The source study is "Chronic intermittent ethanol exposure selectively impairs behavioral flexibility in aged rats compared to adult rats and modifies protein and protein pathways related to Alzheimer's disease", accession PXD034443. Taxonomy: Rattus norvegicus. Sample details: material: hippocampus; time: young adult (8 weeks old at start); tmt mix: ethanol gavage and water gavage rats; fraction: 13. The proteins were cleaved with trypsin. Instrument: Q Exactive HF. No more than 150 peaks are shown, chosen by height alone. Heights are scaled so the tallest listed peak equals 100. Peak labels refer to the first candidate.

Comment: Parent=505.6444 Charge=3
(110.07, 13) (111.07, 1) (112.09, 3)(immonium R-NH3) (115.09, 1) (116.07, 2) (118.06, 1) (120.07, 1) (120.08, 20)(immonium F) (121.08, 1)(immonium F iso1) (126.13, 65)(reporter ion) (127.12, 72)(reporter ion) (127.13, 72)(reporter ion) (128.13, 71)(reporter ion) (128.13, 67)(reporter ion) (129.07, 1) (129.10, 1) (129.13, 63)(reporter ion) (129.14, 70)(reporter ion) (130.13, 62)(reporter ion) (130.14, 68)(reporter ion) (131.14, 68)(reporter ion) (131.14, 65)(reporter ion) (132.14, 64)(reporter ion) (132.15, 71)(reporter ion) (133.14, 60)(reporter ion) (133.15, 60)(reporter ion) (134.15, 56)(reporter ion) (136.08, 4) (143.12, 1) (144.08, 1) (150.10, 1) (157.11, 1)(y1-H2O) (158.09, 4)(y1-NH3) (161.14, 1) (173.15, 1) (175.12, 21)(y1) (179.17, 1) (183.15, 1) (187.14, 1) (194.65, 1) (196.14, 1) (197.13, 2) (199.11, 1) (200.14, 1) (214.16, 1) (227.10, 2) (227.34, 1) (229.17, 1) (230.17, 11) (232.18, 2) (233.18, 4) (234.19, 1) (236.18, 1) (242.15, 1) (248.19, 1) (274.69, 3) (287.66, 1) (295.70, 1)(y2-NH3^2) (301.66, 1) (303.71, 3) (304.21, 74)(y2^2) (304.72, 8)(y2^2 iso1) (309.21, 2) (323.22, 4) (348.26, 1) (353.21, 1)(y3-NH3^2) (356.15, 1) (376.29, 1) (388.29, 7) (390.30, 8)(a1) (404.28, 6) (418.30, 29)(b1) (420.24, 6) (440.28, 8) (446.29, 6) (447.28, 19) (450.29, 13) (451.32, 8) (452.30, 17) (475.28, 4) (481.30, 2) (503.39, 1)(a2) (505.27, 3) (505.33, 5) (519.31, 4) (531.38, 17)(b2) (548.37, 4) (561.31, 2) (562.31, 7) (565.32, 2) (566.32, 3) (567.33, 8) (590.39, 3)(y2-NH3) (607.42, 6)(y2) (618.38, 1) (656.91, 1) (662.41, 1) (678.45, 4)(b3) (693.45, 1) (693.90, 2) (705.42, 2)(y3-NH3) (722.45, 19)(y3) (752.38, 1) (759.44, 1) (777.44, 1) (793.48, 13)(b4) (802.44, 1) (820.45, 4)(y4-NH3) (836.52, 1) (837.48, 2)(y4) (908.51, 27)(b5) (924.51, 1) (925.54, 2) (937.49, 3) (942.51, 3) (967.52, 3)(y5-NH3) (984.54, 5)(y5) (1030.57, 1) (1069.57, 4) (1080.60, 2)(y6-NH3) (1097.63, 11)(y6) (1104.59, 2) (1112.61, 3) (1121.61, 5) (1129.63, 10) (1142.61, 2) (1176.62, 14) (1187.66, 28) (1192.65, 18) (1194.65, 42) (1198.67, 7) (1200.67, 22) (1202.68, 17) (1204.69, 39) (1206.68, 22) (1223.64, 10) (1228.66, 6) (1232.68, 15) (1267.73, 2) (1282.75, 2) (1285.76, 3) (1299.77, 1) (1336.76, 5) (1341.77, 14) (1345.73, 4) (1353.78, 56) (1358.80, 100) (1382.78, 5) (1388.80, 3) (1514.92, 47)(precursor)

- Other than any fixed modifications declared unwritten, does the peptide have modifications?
  Yes, list a TMTpro tag on the N-terminus and a TMTpro tag on K6.

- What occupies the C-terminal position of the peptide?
  Arginine (R)

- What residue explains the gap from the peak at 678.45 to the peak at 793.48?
  The gap is 115.03, which matches aspartate (D), residue mass 115.03.

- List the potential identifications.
  [+304.2071]-ILFDDK[+304.2071]R (firm)